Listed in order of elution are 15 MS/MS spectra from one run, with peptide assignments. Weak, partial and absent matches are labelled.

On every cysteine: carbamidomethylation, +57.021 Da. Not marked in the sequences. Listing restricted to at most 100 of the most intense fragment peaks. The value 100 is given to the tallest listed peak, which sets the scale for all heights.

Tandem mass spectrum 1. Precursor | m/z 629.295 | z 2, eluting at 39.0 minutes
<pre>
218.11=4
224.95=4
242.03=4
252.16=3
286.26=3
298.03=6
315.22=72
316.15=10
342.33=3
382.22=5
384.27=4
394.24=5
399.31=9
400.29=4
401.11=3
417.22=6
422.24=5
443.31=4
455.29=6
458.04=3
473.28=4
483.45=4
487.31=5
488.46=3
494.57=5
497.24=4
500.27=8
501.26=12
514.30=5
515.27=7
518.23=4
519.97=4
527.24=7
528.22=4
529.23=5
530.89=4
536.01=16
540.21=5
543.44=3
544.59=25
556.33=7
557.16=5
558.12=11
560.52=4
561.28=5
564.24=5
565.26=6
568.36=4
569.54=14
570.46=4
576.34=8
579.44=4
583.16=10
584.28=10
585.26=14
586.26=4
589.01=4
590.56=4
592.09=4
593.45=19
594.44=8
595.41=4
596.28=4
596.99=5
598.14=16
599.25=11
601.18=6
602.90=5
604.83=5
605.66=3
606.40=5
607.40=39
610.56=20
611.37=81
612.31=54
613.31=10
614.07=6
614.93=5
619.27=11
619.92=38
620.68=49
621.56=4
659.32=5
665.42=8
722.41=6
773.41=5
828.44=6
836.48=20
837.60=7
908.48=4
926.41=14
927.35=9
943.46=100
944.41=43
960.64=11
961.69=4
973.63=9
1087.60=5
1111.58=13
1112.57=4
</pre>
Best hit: GINHNEYDPAK (confidence 0.99)
Elemental formula: C54H80N16O19; Matched intensity: 40%
Fragment annotation: 315.22 is y3, 394.24 is a4, 422.24 is b4, 518.23 is b5-H2O, 544.59 is y9²⁺, 576.34 is y5-NH3, 593.45 is y5, 594.44 is y5 iso1, 620.68 is precursor-H2O²⁺, 665.42 is b6, 722.41 is y6, 828.44 is b7, 836.48 is y7, 837.60 is y7 iso1, 926.41 is b8-NH3, 927.35 is b8-NH3 iso1, 943.46 is b8, 944.41 is b8 iso1, 973.63 is y8, 1087.60 is y9, 1111.58 is b10, 1112.57 is b10 iso1

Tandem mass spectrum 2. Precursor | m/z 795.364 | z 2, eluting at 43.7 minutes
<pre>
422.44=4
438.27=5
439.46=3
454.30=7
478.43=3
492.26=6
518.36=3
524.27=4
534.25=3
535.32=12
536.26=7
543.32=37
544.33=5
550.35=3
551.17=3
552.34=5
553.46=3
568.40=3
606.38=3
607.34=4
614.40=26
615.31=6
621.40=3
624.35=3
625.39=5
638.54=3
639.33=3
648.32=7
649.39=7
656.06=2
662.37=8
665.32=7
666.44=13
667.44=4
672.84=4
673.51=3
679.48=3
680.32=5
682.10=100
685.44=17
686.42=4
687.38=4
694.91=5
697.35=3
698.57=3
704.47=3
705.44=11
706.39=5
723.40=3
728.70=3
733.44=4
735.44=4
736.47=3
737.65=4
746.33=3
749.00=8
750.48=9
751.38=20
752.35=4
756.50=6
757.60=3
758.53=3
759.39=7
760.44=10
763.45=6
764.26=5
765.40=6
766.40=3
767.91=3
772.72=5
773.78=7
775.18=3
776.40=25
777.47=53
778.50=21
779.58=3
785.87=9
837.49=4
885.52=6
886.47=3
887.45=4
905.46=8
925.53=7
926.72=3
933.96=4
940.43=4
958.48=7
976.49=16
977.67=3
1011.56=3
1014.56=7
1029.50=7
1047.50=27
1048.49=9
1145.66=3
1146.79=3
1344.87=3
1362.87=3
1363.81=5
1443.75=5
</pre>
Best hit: STEEEEEAAAPAEVK (confidence 0.99)
Elemental formula: C65H104N16O30; Matched intensity: 29%
Fragment annotation: 543.32 is y5, 544.33 is y5 iso1, 614.40 is y6, 615.31 is y6 iso1, 685.44 is y7, 686.42 is y7 iso1, 705.44 is b6, 706.39 is b6 iso1, 756.50 is y8, 757.60 is y8 iso1, 885.52 is y9, 886.47 is y9 iso1, 887.45 is b8-H2O, 905.46 is b8, 958.48 is b9-H2O, 976.49 is b9, 977.67 is b9 iso1, 1014.56 is y10, 1029.50 is b10-H2O, 1047.50 is b10, 1048.49 is b10 iso1, 1443.75 is b14

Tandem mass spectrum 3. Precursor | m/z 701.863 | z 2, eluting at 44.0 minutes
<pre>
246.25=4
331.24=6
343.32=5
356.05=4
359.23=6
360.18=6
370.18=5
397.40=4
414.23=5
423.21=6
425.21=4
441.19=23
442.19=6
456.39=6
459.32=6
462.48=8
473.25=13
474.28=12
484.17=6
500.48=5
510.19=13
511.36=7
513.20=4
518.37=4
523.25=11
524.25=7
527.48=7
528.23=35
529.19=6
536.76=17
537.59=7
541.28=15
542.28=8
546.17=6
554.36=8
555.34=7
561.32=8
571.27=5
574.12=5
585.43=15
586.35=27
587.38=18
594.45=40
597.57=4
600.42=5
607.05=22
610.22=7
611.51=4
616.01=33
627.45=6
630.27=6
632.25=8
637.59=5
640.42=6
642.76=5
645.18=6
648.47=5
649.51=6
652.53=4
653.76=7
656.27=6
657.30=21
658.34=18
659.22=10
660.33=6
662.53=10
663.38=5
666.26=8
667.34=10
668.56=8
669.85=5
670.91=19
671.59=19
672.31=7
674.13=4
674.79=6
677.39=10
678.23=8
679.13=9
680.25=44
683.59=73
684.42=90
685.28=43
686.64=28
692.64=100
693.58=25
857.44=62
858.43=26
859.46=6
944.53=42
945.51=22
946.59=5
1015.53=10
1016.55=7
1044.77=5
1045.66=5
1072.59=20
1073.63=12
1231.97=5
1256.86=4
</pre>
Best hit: TAGTGASPQASDIVK (confidence 0.99)
Elemental formula: C58H99N17O23; Matched intensity: 36%
Fragment annotation: 246.25 is y2, 331.24 is b4, 359.23 is y3, 360.18 is a5, 370.18 is b5-H2O, 441.19 is b6-H2O, 442.19 is b6-H2O iso1, 456.39 is y4-H2O, 459.32 is b6, 528.23 is b7-H2O, 529.19 is b7-H2O iso1, 536.76 is y11²⁺, 546.17 is b7, 561.32 is y5, 607.05 is y13-H2O²⁺, 616.01 is y13²⁺, 632.25 is y6, 692.64 is precursor-H2O²⁺, 857.44 is y8, 858.43 is y8 iso1, 944.53 is y9, 945.51 is y9 iso1, 1015.53 is y10, 1072.59 is y11, 1073.63 is y11 iso1

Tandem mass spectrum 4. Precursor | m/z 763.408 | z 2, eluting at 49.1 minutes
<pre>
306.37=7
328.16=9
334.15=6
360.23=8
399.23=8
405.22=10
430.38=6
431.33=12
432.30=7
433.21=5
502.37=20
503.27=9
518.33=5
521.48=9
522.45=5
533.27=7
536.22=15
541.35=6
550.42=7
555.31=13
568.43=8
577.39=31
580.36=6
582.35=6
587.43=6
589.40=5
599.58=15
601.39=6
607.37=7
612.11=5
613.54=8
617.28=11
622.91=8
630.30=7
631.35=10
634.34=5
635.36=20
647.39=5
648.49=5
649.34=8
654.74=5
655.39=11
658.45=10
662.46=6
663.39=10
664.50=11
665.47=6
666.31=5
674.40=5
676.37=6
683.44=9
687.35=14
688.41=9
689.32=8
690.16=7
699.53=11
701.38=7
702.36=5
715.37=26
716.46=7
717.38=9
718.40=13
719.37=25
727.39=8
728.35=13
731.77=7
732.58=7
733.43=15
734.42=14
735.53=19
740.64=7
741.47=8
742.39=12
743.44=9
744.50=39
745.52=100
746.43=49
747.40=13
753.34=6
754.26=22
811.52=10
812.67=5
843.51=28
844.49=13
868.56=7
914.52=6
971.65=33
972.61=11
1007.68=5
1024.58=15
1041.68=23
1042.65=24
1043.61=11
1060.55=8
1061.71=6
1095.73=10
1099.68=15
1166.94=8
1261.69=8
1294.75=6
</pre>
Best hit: VLDVQGAQGGVAAQGR (confidence 0.99)
Elemental formula: C63H108N22O22; Matched intensity: 27%
Fragment annotation: 328.16 is b3, 360.23 is y3, 399.23 is a4, 431.33 is y4, 502.37 is y5, 503.27 is y5 iso1, 550.42 is y12²⁺, 555.31 is b5, 601.39 is y6, 655.39 is a7, 658.45 is y7, 683.44 is b7, 715.37 is y8, 716.46 is y8 iso1, 811.52 is b8, 812.67 is b8 iso1, 843.51 is y9, 844.49 is y9 iso1, 868.56 is b9, 914.52 is y10, 971.65 is y11, 972.61 is y11 iso1, 1007.68 is b11-NH3, 1024.58 is b11, 1095.73 is b12, 1099.68 is y12, 1294.75 is b14

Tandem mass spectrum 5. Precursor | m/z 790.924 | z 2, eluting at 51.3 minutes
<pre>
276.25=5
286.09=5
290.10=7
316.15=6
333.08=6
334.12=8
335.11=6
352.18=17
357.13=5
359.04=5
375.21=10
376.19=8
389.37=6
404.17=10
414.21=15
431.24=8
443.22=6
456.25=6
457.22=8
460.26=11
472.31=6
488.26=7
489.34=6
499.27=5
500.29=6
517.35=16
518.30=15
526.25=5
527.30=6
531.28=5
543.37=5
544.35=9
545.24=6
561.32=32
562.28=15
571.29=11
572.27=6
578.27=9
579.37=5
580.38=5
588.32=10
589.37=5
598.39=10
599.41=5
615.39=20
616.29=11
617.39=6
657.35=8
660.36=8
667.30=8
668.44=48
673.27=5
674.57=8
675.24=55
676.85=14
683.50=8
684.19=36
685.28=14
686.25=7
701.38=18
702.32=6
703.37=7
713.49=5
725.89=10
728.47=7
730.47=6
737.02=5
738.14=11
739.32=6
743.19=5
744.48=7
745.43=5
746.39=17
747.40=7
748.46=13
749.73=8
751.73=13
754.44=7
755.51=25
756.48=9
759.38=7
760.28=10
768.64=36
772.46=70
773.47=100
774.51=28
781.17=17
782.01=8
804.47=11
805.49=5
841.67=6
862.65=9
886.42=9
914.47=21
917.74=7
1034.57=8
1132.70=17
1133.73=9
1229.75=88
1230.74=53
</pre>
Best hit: LTHPSQLTAQELSR (confidence 0.99)
Elemental formula: C67H113N21O23; Matched intensity: 22%
Fragment annotation: 334.12 is b3-H2O, 352.18 is b3, 375.21 is y3, 431.24 is b4-H2O, 615.39 is y5-NH3 or y11²⁺, 684.19 is y12²⁺, 703.37 is y6, 804.47 is y7, 805.49 is y7 iso1, 1132.70 is y10, 1133.73 is y10 iso1, 1229.75 is y11, 1230.74 is y11 iso1

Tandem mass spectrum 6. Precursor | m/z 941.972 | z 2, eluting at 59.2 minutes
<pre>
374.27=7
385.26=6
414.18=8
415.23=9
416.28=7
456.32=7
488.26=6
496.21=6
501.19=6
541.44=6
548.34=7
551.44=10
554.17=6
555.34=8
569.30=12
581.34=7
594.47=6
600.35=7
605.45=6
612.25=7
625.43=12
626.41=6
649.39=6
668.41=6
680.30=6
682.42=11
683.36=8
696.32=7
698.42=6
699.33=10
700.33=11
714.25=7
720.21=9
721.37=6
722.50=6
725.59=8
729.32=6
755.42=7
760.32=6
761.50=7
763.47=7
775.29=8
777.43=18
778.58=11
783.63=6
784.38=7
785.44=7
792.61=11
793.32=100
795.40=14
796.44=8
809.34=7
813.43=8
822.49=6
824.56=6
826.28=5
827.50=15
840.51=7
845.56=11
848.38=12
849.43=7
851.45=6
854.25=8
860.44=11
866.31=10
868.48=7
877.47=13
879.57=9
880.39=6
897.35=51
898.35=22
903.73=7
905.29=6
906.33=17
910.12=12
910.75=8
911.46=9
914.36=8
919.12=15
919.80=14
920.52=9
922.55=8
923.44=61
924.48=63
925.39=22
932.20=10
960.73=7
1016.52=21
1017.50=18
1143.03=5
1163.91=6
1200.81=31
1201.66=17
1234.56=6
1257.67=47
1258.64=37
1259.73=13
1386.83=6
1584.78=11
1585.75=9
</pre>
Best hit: APEPTEGPSPAAGATLYPR picked at isotope +1 (confidence 0.99)
Elemental formula: C83H128N22O28; Matched intensity: 34%
Fragment annotation: 496.21 is b5, 548.34 is y4, 625.43 is b6, 626.41 is b6 iso1, 649.39 is y5, 682.42 is b7, 720.21 is y6, 760.32 is y7-NH3, 761.50 is b8-H2O, 777.43 is y7, 778.58 is y7 iso1, 793.32 is y16²⁺, 848.38 is y8 or b9-H2O, 866.31 is b9, 906.33 is y18²⁺, 1016.52 is y10 or b11-H2O, 1200.81 is y12, 1201.66 is y12 iso1, 1257.67 is y13, 1258.64 is y13 iso1, 1386.83 is y14, 1584.78 is y16, 1585.75 is y16 iso1

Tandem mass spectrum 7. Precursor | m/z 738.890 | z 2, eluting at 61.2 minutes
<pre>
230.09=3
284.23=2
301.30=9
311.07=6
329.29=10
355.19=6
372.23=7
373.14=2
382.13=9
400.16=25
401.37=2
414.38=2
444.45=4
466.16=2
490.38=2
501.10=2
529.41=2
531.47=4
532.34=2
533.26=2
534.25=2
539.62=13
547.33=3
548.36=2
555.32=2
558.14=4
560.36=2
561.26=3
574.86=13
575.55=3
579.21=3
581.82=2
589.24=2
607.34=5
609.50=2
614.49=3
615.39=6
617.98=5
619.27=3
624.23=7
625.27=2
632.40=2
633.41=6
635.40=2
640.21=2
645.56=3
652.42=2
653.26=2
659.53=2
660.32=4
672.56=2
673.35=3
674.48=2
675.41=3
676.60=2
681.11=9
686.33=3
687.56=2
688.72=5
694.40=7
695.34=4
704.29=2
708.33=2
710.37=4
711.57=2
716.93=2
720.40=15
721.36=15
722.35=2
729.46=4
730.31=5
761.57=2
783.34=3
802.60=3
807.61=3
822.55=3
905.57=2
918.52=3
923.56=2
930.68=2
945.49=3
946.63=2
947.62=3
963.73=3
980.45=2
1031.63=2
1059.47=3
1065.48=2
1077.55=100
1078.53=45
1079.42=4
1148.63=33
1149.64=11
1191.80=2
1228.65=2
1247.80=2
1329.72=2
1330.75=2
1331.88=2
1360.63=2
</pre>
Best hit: SAAVAPGTQFTGELK (confidence 0.99)
Elemental formula: C65H105N17O22; Matched intensity: 54%
Fragment annotation: 230.09 is b3, 301.30 is a4, 329.29 is b4, 382.13 is b5-H2O, 400.16 is b5, 539.62 is y10²⁺, 547.33 is y5, 574.86 is y11²⁺, 694.40 is y6, 695.34 is y6 iso1, 783.34 is b9, 822.55 is y7, 905.57 is y8-H2O, 980.45 is y9, 1031.63 is b11, 1059.47 is y10-H2O, 1077.55 is y10, 1078.53 is y10 iso1, 1148.63 is y11, 1149.64 is y11 iso1

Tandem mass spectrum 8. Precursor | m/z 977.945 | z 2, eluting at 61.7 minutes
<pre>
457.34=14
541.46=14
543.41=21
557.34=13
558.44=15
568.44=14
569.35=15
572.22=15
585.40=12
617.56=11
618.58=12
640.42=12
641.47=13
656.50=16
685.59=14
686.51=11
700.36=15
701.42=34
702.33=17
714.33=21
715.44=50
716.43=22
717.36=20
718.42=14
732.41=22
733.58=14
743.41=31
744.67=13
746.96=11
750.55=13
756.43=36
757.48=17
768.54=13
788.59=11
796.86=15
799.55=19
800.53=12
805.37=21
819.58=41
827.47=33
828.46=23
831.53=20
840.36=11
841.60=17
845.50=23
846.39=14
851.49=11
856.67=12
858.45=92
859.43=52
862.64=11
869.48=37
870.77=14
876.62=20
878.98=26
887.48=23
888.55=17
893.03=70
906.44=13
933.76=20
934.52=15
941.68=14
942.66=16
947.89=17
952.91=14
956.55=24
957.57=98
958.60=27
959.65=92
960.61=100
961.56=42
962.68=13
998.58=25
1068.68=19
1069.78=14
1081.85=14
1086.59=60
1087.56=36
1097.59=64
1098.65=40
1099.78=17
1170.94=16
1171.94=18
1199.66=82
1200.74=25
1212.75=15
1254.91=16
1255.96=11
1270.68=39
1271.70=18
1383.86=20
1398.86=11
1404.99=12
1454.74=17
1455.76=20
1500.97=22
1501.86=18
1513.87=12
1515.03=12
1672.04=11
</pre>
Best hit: AVEAADQALEVDSDSAVAHG (confidence 0.99)
Elemental formula: C80H127N23O34; Matched intensity: 41%
Fragment annotation: 541.46 is y6, 557.34 is b6, 656.50 is y7, 743.41 is y8, 756.43 is b8, 757.48 is b8 iso1, 841.60 is a9, 851.49 is b9-H2O, 858.45 is y9, 859.43 is y9 iso1, 869.48 is b9, 893.03 is y18²⁺, 942.66 is y19²⁺, 957.57 is y10, 958.60 is y10 iso1, 998.58 is b10, 1086.59 is y11, 1087.56 is y11 iso1, 1097.59 is b11, 1098.65 is b11 iso1, 1199.66 is y12, 1200.74 is y12 iso1, 1212.75 is b12, 1270.68 is y13, 1271.70 is y13 iso1, 1398.86 is y14, 1513.87 is y15, 1515.03 is y15 iso1

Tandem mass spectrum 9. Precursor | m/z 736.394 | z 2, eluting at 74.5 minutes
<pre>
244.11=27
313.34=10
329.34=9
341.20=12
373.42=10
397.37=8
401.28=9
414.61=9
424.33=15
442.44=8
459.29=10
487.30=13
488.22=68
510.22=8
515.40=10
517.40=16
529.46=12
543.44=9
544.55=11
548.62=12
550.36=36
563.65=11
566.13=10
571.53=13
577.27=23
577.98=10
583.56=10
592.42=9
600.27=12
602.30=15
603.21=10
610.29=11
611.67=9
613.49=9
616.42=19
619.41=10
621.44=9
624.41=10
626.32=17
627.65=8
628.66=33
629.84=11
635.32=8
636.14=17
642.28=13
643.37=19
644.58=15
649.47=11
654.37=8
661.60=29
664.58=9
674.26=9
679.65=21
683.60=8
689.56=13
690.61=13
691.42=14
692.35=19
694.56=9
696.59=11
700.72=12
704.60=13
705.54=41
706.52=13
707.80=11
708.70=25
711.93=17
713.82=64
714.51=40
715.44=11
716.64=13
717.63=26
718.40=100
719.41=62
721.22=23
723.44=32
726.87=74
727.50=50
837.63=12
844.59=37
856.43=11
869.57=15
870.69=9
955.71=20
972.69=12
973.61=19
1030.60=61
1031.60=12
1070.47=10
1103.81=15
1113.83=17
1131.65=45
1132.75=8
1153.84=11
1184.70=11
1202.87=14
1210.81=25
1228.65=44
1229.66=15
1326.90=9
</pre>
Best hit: VGLATGELPFQDPK (confidence 0.99)
Elemental formula: C67H106N16O21; Matched intensity: 23%
Fragment annotation: 244.11 is y2, 313.34 is a4, 341.20 is b4 or y3-H2O, 424.33 is b5-H2O, 442.44 is b5, 487.30 is y4, 616.42 is y5-H2O, 723.44 is b8-H2O, 727.50 is precursor-H2O²⁺, 844.59 is y7, 973.61 is y8, 1030.60 is y9, 1031.60 is y9 iso1, 1131.65 is y10, 1132.75 is y10 iso1, 1184.70 is y11-H2O, 1228.65 is b12, 1229.66 is b12 iso1

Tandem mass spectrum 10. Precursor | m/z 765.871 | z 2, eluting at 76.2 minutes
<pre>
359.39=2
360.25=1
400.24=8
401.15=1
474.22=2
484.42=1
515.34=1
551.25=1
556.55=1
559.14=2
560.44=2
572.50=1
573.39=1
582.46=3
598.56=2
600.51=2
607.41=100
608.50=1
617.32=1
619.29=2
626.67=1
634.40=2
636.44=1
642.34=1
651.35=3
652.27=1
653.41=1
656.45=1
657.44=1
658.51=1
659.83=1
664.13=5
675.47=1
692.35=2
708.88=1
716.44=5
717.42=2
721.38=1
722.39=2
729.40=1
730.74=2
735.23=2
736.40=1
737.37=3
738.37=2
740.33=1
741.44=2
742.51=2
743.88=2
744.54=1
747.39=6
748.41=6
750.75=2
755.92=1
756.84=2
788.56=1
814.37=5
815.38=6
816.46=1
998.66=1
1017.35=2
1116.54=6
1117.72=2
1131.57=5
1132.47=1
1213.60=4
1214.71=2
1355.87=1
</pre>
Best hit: FGLPPGFGGEGN(+0.98)GPAR (confidence 0.98)
Elemental formula: C69H99N19O21; Matched intensity: 61%
Fragment annotation: 400.24 is y4, 401.15 is y4 iso1, 607.41 is y13²⁺, 664.13 is y14²⁺, 716.44 is b7, 717.42 is b7 iso1, 815.38 is y9, 816.46 is y9 iso1, 1116.54 is y12, 1117.72 is y12 iso1, 1131.57 is b12, 1132.47 is b12 iso1, 1213.60 is y13, 1214.71 is y13 iso1

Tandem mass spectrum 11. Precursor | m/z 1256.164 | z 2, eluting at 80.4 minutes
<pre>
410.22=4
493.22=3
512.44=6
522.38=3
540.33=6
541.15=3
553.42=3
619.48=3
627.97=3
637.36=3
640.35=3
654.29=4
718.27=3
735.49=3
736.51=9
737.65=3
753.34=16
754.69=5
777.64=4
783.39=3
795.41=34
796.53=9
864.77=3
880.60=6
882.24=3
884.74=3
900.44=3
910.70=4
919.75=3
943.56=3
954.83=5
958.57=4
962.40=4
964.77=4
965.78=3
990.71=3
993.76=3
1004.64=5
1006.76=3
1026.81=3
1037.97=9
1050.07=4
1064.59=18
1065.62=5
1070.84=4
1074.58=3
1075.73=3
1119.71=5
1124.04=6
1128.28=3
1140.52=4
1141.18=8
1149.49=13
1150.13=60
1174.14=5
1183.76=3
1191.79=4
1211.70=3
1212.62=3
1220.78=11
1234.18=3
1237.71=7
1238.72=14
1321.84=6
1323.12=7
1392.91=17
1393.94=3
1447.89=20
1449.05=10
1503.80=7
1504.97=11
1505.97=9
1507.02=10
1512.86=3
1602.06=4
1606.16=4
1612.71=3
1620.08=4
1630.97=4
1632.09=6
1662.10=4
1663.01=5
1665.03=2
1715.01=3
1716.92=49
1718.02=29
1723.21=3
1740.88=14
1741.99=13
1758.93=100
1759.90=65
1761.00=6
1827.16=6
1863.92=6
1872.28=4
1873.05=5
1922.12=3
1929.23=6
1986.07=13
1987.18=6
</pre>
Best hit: VNPQSGGLPGVLATRPGDFGLTETK (confidence 0.99)
Elemental formula: C110H179N31O36; Matched intensity: 57%
Fragment annotation: 640.35 is b7, 735.49 is b8-H2O, 736.51 is b8-NH3, 737.65 is b8-NH3 iso1, 753.34 is b8, 795.41 is y7, 796.53 is y7 iso1, 1006.76 is b11, 1064.59 is y10, 1065.62 is y10 iso1, 1119.71 is b12, 1149.49 is y23²⁺, 1220.78 is y11, 1321.84 is y12, 1392.91 is y13, 1393.94 is y13 iso1, 1447.89 is b15, 1449.05 is b15 iso1, 1602.06 is b17, 1716.92 is b18, 1718.02 is b18 iso1, 1740.88 is y17-H2O, 1741.99 is y17-H2O iso1, 1758.93 is y17, 1759.90 is y17 iso1, 1863.92 is b19, 1929.23 is y19, 1986.07 is y20, 1987.18 is y20 iso1

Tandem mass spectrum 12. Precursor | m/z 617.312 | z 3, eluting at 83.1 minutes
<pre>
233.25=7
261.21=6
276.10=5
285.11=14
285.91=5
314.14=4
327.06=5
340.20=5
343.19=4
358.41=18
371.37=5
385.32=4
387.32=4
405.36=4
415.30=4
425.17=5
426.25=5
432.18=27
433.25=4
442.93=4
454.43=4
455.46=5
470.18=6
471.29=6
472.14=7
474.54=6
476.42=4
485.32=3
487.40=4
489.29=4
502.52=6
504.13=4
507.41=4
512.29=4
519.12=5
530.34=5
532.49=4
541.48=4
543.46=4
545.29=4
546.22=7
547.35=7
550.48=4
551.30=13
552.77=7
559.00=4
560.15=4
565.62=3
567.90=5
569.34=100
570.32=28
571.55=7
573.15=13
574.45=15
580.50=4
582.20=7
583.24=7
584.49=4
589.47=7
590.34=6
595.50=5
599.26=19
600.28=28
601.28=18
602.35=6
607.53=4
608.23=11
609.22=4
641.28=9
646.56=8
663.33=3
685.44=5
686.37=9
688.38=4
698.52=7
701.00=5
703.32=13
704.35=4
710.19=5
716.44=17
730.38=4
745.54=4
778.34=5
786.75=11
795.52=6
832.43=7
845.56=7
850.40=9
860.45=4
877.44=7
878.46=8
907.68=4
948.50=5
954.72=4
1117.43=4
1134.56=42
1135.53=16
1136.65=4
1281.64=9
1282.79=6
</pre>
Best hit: FLGNPGSGFAGEFPTPVR (confidence 0.99)
Elemental formula: C86H124N22O24; Matched intensity: 40%
Fragment annotation: 261.21 is b2, 285.11 is y5²⁺, 432.18 is b4, 433.25 is b4 iso1, 487.40 is y9²⁺, 512.29 is b5-NH3, 551.30 is y5-H2O, 569.34 is y5, 570.32 is y5 iso1, 589.47 is y11²⁺, 641.28 is b13²⁺, 716.44 is y6, 730.38 is b8, 795.52 is y16²⁺, 845.56 is y7, 877.44 is b9, 948.50 is b10, 1134.56 is b12, 1135.53 is b12 iso1, 1281.64 is b13, 1282.79 is b13 iso1

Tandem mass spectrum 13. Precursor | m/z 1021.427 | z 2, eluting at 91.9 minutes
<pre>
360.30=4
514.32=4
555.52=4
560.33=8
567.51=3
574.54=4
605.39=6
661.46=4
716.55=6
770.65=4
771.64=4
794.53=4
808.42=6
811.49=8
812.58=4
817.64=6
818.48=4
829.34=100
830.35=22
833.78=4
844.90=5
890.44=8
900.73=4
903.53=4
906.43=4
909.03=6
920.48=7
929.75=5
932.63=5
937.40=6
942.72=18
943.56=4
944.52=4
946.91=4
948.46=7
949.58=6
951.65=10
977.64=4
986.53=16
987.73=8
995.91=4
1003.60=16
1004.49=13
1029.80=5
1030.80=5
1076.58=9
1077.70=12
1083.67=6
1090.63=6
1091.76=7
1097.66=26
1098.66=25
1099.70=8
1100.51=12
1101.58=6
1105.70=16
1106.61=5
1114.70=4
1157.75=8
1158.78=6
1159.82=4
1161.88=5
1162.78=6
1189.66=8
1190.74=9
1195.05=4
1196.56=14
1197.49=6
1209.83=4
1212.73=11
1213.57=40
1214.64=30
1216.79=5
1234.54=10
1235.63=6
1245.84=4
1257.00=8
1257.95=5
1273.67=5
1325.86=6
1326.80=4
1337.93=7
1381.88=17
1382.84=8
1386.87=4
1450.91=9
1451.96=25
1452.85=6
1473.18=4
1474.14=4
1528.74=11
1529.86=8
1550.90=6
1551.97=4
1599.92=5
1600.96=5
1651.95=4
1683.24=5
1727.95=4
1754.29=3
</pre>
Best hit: NAEQAFFEYIPMDHGASD (confidence 0.90)
Elemental formula: C90H124N22O31S; Matched intensity: 36%
Fragment annotation: 514.32 is b5, 661.46 is b6, 808.42 is b7, 829.34 is y8, 830.35 is y8 iso1, 920.48 is b8-NH3, 937.40 is b8, 1100.51 is b9, 1101.58 is b9 iso1, 1105.70 is y10, 1106.61 is y10 iso1, 1196.56 is b10-NH3, 1197.49 is b10-NH3 iso1, 1213.57 is b10, 1214.64 is b10 iso1, 1234.54 is y11, 1235.63 is y11 iso1, 1528.74 is y13, 1529.86 is y13 iso1, 1727.95 is y15

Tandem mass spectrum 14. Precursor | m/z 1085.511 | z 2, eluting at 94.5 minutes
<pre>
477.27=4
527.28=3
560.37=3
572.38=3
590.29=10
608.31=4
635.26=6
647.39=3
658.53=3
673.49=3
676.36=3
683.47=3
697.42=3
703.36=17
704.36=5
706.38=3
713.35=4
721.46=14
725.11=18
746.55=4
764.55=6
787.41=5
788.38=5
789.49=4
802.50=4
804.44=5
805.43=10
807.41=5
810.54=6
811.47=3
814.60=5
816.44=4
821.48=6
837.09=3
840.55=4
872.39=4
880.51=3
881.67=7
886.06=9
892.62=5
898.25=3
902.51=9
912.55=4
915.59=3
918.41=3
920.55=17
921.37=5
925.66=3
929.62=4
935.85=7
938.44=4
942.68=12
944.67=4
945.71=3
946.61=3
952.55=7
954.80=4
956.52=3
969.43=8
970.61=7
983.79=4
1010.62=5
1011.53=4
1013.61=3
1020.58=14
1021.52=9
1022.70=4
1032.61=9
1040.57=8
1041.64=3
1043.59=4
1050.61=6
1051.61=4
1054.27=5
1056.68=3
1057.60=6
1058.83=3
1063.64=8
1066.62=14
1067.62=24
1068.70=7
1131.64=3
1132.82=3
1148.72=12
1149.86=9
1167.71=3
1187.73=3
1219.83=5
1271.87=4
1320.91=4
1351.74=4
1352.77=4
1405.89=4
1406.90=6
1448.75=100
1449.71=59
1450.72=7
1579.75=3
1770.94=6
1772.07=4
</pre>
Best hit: FDLLTMPPSFPYGGMENPR picked at isotope +1 (confidence 0.99)
Elemental formula: C99H145N23O28S2; Matched intensity: 38%
Fragment annotation: 572.38 is b5-H2O, 590.29 is b5, 676.36 is y12²⁺, 703.36 is y6, 704.36 is y6 iso1, 721.46 is b6, 725.11 is y13²⁺, 915.59 is b8, 1020.58 is y9, 1021.52 is y9 iso1, 1131.64 is b10-H2O, 1167.71 is y10, 1351.74 is y12, 1352.77 is y12 iso1, 1448.75 is y13, 1449.71 is y13 iso1, 1579.75 is y14

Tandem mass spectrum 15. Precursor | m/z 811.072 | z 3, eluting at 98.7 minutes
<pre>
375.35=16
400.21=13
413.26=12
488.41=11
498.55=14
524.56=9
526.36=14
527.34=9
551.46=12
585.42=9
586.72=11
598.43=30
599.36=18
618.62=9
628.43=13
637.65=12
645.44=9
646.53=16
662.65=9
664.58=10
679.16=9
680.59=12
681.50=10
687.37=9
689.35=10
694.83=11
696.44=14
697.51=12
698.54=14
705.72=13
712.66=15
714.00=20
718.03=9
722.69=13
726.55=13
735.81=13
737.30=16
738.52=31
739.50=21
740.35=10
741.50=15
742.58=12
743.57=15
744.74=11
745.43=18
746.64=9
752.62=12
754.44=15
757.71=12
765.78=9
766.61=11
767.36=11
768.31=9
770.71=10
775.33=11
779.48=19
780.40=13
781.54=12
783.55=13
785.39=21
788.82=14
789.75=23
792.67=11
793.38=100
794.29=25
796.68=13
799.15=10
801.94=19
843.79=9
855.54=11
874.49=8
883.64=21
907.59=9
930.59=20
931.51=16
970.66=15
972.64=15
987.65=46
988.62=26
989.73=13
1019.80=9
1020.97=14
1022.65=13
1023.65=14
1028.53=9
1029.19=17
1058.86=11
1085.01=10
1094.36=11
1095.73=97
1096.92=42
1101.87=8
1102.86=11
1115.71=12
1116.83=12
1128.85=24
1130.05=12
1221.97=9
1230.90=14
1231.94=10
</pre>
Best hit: ITVDKDNTTIVDGAGGQQEIEAR picked at isotope +1 (confidence 0.50); alternatively ITVDKDN(+0.98)TTIVDGAGGQQEIEAR (confidence 0.30)
Fragment annotation (best match): 375.35 is y3, 488.41 is y4, 722.69 is b14²⁺, 745.43 is y6, 779.48 is b16²⁺, 855.54 is y7-H2O, 907.59 is b18²⁺, 930.59 is y8, 987.65 is y9, 1115.71 is y11, 1128.85 is b22²⁺

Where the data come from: Sample from Myxococcus xanthus DK 1622. Colony cells at interaction zone scraped from CTT agar, sonicated in PBS, reduced/alkylated, filter desalted, trypsin in-solution digest, ZipTip C18; nano-LC C18 (Reprosil) 120 min gradient, LTQ Orbitrap Velos Pro, DDA top10 CID. Recorded for this sample: strain: DK1622; material: colony cells from interaction zone; medium: CTT agar (1.5%); pairing: wild type with wild type (non-boundary); genotype: wild type. Digestion protease: trypsin. The instrument was LTQ Orbitrap Velos, and the fragmentation method was CID. Fragments were measured at unit resolution, so match them within 0.5 m/z.